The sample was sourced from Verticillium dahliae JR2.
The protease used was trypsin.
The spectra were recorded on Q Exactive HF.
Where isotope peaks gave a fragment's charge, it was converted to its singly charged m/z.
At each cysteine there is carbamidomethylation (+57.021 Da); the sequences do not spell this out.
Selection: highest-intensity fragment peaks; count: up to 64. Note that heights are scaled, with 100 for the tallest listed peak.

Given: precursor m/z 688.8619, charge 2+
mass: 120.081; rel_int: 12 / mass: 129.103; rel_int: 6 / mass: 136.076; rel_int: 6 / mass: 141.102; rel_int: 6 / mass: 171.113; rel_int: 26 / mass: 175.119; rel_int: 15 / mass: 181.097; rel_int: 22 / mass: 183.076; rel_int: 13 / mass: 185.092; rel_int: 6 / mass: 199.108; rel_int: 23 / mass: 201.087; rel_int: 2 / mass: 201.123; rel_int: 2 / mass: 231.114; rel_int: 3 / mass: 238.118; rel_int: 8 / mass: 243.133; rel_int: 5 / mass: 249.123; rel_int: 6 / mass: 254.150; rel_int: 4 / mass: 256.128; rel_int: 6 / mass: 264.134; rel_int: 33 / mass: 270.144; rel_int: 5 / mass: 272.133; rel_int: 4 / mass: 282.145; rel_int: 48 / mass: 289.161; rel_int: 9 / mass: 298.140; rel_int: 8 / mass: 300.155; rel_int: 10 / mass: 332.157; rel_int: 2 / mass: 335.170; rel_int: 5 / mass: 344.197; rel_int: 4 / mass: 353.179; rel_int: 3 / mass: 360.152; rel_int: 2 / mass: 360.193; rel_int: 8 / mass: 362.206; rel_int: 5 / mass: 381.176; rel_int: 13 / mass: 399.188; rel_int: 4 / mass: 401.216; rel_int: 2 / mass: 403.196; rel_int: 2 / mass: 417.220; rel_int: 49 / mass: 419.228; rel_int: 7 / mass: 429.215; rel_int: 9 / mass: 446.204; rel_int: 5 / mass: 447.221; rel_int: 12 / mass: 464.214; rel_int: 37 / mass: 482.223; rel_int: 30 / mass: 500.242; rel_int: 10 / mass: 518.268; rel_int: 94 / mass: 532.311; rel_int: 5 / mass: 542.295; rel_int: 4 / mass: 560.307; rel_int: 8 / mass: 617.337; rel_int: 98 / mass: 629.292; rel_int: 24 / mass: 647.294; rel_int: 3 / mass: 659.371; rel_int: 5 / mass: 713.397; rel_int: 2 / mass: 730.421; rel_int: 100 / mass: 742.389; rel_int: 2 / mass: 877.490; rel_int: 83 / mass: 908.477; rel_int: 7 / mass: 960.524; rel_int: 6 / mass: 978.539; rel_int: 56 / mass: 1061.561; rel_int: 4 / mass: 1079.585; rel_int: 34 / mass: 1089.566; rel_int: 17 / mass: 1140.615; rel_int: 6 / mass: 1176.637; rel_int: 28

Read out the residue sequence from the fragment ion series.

From precursor m/z 688.8619 and charge 2+, the neutral mass comes to 1375.709 Da.

For the y series, read from the C-terminus and start from water plus a proton (19.018):
y1 175.119: +156.101 = R
y2 289.161: +114.042 = N
y? 417.220: +128.059 = a gap (could be Q, or A + G, in either order)
y? 518.268: +101.048 = T
y? 617.337: +99.069 = V
y? 730.421: +113.084 = L/I
y? 877.490: +147.069 = F
y? 978.539: +101.049 = T
y? 1079.585: +101.046 = T
y? 1176.637: +97.052 = P
From the last y ion to the intact peptide (MH+): 200.08 = a gap (could be A + E, in either order)

b ladder, starting at 1.007 for a proton, read from the N-terminus:
b2 201.087: +200.080 = a gap (could be A + E, in either order)
b3 298.140: +97.053 = P
b4 399.188: +101.048 = T

The steps fix {200.080}PTTFLVT{128.059}NR, where a mass stands for residues that they leave open. L = Leu or Ile.

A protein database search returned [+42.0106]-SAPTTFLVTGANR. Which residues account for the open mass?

- [+42.0106]-SA: calculated 200.080, observed 200.080
- GA: calculated 128.059, observed 128.059
The whole peptide comes to 1375.710 Da, against 1375.709 measured.

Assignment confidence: 0.99
Annotated peaks:
y1	175.119
y2	289.161
y4	417.220
y5	518.268
y6	617.337
y7	730.421
y8	877.490
y9	978.539
y10	1079.585
y11	1176.637
b2	201.087
b3	298.140
b4	399.188
y2-NH3	272.133
y7-NH3	713.397
y9-H2O	960.524
b2-H2O	183.076
b4-H2O	381.176
b5-H2O	482.223
b6-H2O	629.292
a3	270.144
int PT-CO	171.113
int PT-H2O	181.097
int PT	199.108
int VT	201.123
int TF-H2O	231.114
int TF	249.123
int PTT-H2O	282.145
int PTT	300.155
int TFL-H2O	344.197
int TFL	362.206
int PTTF	447.221
int PTTFL	560.307
immonium F	120.081